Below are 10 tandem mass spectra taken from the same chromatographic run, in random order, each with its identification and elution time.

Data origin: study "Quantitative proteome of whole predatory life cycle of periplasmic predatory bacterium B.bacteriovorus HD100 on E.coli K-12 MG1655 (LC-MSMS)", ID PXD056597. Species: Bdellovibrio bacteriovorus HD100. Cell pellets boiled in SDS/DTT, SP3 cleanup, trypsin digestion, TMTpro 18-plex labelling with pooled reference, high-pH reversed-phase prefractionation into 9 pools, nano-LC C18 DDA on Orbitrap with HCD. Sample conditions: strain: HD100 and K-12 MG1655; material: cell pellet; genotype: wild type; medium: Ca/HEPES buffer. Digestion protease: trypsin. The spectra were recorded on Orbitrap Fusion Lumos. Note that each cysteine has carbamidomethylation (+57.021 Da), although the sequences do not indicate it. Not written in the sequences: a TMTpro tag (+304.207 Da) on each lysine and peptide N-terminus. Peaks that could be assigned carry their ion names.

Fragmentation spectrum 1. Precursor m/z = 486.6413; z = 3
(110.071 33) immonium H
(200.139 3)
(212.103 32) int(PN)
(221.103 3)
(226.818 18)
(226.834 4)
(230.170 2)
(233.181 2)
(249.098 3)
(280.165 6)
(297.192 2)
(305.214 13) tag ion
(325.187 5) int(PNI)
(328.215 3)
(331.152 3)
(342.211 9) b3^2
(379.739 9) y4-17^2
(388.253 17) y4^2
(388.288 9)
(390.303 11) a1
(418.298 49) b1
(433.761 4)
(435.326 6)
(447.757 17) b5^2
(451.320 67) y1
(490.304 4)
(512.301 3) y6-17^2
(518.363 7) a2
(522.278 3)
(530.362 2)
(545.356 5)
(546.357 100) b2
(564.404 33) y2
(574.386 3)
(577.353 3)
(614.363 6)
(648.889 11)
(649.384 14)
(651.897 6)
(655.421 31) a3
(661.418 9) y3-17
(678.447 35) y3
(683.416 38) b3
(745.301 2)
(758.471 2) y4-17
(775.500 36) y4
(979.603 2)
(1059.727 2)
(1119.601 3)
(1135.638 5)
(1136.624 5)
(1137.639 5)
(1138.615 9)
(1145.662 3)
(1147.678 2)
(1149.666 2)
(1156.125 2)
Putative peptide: IQHPNIK, probability 0.99
tR = 45.9 min

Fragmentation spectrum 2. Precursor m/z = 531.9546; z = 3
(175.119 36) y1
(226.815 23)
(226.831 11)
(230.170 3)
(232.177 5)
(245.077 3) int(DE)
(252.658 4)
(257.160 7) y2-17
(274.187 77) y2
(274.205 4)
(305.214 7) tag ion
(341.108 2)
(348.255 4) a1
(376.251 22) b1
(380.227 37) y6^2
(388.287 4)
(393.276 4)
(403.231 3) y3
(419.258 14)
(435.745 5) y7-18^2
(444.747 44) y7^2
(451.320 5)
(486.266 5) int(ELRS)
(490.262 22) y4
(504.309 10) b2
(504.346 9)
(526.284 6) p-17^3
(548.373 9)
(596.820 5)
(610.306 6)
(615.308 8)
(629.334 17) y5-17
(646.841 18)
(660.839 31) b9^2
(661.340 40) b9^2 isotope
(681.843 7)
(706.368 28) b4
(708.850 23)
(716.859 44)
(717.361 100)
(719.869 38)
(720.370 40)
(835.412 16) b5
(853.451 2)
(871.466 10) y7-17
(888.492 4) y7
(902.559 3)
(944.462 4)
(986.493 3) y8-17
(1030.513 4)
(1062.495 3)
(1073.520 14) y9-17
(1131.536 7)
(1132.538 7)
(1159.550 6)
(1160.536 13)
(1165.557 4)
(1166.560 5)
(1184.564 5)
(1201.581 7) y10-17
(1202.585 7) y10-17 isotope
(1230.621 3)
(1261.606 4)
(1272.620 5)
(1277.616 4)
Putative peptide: AQSDELRSEVR, probability 0.99
tR = 35.6 min

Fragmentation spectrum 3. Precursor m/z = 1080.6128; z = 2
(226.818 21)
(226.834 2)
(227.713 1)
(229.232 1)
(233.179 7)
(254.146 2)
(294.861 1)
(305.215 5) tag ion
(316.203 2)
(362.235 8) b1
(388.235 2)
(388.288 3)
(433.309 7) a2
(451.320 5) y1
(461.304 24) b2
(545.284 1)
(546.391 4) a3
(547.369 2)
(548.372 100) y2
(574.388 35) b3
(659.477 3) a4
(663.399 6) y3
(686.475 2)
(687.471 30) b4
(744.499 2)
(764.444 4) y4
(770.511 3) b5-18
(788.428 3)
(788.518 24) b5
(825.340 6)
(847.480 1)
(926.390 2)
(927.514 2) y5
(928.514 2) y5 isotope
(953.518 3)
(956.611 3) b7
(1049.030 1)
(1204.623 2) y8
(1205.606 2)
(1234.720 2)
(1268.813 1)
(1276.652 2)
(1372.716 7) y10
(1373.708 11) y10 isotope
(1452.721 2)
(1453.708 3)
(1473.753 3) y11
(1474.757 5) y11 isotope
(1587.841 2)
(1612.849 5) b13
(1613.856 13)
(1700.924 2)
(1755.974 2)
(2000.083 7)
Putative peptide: GVIITPAGGYYTDPK, probability 0.99
tR = 71.1 min

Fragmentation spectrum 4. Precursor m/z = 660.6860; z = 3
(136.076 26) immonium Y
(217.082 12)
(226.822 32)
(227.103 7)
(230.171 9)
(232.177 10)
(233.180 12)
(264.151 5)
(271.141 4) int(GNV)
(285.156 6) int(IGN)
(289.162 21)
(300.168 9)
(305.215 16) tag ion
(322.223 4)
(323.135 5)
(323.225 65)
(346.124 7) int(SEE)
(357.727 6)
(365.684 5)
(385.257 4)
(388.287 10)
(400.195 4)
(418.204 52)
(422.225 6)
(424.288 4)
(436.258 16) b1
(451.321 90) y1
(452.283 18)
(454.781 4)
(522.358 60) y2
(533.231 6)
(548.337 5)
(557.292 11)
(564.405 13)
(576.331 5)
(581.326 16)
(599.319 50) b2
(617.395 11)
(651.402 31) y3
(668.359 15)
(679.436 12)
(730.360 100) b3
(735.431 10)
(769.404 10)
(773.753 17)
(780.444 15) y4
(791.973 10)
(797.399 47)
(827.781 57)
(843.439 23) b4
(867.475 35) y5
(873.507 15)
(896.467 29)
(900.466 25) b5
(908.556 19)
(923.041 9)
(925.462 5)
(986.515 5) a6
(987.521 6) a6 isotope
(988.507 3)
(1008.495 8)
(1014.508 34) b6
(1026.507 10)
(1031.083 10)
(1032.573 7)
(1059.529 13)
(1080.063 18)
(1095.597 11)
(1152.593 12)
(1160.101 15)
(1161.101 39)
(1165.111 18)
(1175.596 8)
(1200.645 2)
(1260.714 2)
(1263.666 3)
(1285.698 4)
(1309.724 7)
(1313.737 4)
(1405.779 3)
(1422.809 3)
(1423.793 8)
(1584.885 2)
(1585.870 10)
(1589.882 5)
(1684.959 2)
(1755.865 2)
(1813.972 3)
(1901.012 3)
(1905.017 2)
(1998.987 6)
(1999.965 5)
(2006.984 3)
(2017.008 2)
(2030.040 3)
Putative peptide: MYMIGNVSEEAK, probability 0.99
tR = 71.4 min

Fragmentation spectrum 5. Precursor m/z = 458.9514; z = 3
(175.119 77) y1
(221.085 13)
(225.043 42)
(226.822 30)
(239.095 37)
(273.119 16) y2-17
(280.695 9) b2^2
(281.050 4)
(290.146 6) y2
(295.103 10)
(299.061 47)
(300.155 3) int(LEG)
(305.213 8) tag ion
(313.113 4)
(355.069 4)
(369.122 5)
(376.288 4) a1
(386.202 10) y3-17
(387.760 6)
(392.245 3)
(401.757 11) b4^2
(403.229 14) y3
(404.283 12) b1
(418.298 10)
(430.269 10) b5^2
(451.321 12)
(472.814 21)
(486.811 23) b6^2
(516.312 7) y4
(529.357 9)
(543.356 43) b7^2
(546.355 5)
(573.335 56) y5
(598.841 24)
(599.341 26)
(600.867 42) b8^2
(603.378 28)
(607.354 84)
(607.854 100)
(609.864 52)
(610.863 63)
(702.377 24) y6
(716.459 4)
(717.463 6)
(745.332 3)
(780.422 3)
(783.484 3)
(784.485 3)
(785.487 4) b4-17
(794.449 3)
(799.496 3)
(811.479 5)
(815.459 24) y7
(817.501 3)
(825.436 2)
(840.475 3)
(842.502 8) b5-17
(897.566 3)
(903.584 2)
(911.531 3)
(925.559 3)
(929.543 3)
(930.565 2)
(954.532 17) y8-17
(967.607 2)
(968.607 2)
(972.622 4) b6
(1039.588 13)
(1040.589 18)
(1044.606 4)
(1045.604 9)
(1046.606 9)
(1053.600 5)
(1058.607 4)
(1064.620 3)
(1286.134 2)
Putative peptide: VRLEGILDR, probability 0.99
tR = 64.2 min

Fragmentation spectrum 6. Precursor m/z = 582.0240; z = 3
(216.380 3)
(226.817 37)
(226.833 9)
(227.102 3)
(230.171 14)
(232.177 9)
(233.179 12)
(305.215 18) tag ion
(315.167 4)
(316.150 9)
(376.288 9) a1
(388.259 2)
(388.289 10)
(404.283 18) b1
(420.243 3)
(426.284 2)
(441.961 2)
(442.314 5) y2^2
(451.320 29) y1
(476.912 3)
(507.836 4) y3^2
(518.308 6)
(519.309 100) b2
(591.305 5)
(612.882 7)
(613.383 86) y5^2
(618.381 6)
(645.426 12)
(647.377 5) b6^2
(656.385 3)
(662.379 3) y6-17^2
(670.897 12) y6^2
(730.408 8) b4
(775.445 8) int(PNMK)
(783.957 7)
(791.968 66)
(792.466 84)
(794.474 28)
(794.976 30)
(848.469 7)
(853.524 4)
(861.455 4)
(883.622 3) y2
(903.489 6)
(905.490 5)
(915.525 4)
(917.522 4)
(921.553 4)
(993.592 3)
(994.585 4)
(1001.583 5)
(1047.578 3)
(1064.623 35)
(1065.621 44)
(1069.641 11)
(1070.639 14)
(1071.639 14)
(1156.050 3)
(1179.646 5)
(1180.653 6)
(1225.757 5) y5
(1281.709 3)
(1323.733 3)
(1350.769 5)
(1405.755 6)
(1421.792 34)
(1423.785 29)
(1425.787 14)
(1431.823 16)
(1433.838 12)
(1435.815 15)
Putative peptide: VDPNMKK, probability 0.99
tR = 49.0 min

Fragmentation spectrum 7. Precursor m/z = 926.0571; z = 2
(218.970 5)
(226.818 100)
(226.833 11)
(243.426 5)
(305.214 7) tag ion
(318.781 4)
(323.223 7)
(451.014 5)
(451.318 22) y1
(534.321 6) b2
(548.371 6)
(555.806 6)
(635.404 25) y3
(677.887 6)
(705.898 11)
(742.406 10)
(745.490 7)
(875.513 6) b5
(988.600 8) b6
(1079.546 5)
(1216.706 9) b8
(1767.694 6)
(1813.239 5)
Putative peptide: QTVLEIIDPSK, probability 0.98
tR = 83.0 min

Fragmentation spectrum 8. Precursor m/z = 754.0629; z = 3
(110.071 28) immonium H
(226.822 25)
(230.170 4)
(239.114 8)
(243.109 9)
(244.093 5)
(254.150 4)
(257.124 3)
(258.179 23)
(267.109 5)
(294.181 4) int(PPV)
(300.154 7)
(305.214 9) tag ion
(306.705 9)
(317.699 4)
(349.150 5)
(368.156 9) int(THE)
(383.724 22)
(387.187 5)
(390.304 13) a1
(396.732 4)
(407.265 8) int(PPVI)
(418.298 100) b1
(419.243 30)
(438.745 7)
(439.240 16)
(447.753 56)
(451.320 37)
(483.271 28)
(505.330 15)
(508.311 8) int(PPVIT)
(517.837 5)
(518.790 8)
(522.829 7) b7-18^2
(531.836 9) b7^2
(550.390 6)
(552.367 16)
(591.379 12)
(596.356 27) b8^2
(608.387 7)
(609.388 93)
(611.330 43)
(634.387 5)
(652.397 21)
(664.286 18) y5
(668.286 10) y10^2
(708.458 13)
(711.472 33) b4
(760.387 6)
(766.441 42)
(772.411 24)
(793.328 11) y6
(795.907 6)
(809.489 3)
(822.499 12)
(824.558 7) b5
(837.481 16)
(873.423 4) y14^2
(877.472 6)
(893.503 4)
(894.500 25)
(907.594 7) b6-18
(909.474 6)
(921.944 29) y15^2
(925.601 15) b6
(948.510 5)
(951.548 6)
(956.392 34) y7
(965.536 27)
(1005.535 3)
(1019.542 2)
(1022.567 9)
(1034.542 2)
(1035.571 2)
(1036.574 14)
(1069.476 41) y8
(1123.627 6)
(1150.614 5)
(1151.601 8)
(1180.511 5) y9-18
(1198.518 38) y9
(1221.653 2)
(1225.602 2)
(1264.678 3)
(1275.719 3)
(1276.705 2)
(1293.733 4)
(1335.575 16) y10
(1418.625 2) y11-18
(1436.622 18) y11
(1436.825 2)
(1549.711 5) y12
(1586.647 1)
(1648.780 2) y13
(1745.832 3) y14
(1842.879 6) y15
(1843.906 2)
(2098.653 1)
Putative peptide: IPPVITHEIYEGWMDR, probability 0.99
Likely co-fragmented peptide: ISFNAGAANASIDALGLTAENVGTK, charge 4, m/z 754.17; its peaks: y1 451.32, b2 505.33, y2 552.37, y3 609.39, b3 652.40, y4 708.46, b4 766.44, y5 822.50, b5 837.48, b6 894.50, y6 951.55, b7 965.54, b8 1036.57, y8 1123.63, b9 1150.61, b10 1221.65, y10 1293.73
tR = 86.0 min

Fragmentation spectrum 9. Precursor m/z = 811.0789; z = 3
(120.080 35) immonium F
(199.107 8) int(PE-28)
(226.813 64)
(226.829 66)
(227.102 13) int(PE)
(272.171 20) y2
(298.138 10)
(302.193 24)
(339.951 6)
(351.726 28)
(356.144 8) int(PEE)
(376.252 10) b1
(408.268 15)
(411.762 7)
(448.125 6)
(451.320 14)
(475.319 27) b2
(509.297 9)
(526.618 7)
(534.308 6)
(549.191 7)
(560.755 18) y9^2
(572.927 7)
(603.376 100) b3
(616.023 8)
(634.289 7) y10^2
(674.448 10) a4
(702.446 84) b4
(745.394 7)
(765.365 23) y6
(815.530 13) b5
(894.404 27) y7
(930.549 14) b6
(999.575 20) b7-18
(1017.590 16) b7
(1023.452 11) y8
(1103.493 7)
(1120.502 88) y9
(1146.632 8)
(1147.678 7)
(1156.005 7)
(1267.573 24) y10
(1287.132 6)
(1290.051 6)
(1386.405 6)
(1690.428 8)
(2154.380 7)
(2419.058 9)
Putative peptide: AVQVLDSFFPEEGSWYPR, probability 0.99
tR = 91.8 min

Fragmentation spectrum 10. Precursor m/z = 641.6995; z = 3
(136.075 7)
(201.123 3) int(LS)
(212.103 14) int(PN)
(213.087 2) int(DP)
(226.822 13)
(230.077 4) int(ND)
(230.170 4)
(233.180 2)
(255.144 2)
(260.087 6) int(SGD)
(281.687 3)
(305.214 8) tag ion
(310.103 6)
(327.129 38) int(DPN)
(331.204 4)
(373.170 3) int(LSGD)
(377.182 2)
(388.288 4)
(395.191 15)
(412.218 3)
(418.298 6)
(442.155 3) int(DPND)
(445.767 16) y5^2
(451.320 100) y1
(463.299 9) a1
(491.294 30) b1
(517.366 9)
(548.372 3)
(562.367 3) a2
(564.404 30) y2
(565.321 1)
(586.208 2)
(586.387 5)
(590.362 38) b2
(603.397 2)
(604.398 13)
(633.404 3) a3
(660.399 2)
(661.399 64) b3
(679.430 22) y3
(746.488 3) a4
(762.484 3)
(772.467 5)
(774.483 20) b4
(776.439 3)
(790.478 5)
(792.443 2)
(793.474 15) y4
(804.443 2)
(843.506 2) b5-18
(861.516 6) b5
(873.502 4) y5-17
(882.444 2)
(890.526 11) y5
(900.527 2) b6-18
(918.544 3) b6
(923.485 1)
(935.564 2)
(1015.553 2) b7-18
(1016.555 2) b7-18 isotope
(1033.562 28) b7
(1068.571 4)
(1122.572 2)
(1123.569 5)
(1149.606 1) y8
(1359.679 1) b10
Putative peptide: WVALSGDPNDIK, probability 0.99
tR = 75.5 min